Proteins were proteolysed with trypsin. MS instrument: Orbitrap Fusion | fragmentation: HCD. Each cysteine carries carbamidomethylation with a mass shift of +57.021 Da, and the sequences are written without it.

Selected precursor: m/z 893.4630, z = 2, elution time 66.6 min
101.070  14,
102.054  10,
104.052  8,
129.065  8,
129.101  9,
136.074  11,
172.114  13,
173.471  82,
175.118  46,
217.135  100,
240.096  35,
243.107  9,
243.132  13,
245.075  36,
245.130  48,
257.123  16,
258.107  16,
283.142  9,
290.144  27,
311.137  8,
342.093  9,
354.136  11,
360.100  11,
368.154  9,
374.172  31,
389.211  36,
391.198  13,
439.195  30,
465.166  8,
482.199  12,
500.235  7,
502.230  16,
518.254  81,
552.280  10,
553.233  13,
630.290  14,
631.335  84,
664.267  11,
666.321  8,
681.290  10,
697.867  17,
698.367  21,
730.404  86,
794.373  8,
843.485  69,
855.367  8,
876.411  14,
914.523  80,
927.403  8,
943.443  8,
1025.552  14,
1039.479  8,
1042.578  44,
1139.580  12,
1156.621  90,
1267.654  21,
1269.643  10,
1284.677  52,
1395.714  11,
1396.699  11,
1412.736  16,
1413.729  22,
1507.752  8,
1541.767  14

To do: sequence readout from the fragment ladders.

The precursor ion (m/z 893.4630, charge 2+) has a neutral mass of 1784.911 Da.

With water plus a proton (19.018) as the starting point, the y ladder from the C-terminus reads:
y1 175.118: +156.100 = R
y2 290.144: +115.026 = D
y3 389.211: +99.067 = V
y4 518.254: +129.043 = E
y5 631.335: +113.081 = L/I
y6 730.404: +99.069 = V
y7 843.485: +113.081 = L/I
y8 914.523: +71.038 = A
y9 1042.578: +128.055 = Q
y10 1156.621: +114.043 = N
y11 1284.677: +128.056 = Q
y12 1412.736: +128.059 = Q
y13 1541.767: +129.031 = E
Subtracting the last y ion from MH+: 244.15 = a gap of unknown composition

In the b series, reading runs from the N-terminus and begins at a proton (1.007):
b2 245.130: +244.123 = a gap (could be F + P, or L/I + M, in either order)
b3 374.172: +129.042 = E
b4 502.230: +128.058 = Q
b5 630.290: +128.060 = Q

Putting the steps together: [244.123]EQQNQALVLEVDR. This is not a full sequence. Mass does not tell L from I, so L stands for either.

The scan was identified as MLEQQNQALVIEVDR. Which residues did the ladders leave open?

Gap 244.123 -> ML (244.125)
The whole peptide comes to 1784.909 Da, against 1784.911 measured.

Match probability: 0.99
Fragment matches: 175.12 y1, 290.14 y2, 389.21 y3, 518.25 y4, 631.34 y5, 730.40 y6, 843.49 y7, 914.52 y8, 1042.58 y9, 1156.62 y10, 1284.68 y11, 1412.74 y12, 1541.77 y13, 245.13 b2, 374.17 b3, 502.23 b4, 630.29 b5, 1025.55 y9-NH3, 1267.65 y11-NH3, 1395.71 y12-NH3, 697.87 y12-H2O²⁺, 698.37 y12-NH3²⁺, 855.37 b7-NH3, 1039.48 b9-NH3, 217.14 a2, 240.10 internal EQ-H2O, 243.11 internal QN, 243.13 internal LE, 257.12 internal QQ, 258.11 internal EQ, 101.07 Imm-Q, 102.05 Imm-E, 104.05 Imm-M, 1413.73 y12 isotope